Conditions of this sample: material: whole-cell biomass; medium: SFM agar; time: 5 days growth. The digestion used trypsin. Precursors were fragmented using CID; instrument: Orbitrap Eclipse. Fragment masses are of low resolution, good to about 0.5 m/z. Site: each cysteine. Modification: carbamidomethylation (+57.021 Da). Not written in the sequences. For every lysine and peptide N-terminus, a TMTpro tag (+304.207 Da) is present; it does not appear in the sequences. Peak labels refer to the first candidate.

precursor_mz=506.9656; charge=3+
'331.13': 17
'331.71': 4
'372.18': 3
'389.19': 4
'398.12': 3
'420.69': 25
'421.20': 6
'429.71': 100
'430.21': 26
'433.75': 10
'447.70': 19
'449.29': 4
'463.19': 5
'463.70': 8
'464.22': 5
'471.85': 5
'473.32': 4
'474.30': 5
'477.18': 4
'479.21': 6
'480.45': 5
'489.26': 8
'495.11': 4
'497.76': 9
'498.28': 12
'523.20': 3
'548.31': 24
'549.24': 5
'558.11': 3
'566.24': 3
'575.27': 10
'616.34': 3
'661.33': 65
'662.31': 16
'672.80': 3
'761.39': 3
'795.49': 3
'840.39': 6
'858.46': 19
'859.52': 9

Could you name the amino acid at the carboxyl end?
Residue: arginine (R).

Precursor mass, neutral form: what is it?
Neutral mass: 1517.875 Da; formula: (m/z − 1.00728) × 3.

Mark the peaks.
{"474.30": "y4+", "575.27": "y5+", "761.39": "y7+", "858.46": "y8+", "429.71": "y8++", "548.31": "b3+", "661.33": "b4+", "616.34": "b10++", "840.39": "y8-H2O+", "420.69": "y8-H2O++", "449.29": "a2+", "549.24": "b3+ iso1", "662.31": "b4+ iso1", "859.52": "y8+ iso1"}

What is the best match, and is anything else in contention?
ATAIPSVTDALR (confidence 0.99)

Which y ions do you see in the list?
y4, y5, y7 and y8.